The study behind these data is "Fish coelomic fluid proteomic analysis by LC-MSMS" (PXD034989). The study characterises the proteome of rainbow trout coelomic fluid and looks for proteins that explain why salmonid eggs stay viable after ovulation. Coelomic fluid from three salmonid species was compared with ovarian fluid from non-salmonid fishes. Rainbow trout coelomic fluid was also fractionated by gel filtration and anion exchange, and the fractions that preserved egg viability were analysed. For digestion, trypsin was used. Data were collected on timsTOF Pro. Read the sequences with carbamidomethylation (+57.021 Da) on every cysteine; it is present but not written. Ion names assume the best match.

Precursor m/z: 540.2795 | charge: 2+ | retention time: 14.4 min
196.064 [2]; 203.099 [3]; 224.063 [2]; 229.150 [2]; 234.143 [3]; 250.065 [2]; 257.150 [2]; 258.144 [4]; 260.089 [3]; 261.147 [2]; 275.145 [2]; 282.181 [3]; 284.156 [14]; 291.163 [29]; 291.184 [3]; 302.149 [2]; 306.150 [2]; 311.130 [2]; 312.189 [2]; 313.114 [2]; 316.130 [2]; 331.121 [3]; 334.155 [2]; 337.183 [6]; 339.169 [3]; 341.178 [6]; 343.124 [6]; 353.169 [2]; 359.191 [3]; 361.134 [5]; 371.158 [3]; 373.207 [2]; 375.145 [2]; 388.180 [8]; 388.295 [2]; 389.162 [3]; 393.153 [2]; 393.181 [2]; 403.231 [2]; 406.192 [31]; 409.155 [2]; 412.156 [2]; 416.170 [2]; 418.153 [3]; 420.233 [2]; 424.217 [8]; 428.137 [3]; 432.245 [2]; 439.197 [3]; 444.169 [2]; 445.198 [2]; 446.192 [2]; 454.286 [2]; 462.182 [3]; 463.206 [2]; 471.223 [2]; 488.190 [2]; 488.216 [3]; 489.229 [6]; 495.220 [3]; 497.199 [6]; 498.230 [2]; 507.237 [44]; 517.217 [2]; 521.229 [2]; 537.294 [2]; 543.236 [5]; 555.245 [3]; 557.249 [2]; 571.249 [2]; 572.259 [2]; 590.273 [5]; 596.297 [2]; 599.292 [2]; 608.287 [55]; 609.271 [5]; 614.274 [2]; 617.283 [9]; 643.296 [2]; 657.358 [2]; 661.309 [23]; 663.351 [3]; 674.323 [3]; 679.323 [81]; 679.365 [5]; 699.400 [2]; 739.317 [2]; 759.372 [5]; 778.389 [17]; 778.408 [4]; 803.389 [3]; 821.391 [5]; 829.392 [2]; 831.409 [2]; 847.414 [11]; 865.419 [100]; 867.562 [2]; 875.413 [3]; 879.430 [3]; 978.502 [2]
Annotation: 203.10 (internal TT), 234.14 (y2), 258.14 (internal SVA), 284.16 (b3-H2O), 291.16 (y3), 359.19 (internal SVAT), 361.13 (internal TDGS), 373.21 (internal VATT), 375.15 (internal TTDG), 388.18 (y4-H2O), 389.16 (y4-NH3), 406.19 (y4), 489.23 (y5-H2O), 507.24 (y5), 590.27 (y6-H2O), 608.29 (y6), 661.31 (y7-H2O), 679.32 (y7), 778.39 (y8), 847.41 (y9-H2O), 865.42 (y9), 978.50 (y10)
Proposed peptide: TISVATTDGSK - near certain
PTMs: none
Matched intensity: 67%
Cleavages seen: 9 of 10
Protein: Low-density lipoprotein receptor-like (ldlrb, A0A8D0DDB6)
Residues whose order the peaks leave open: S10-K11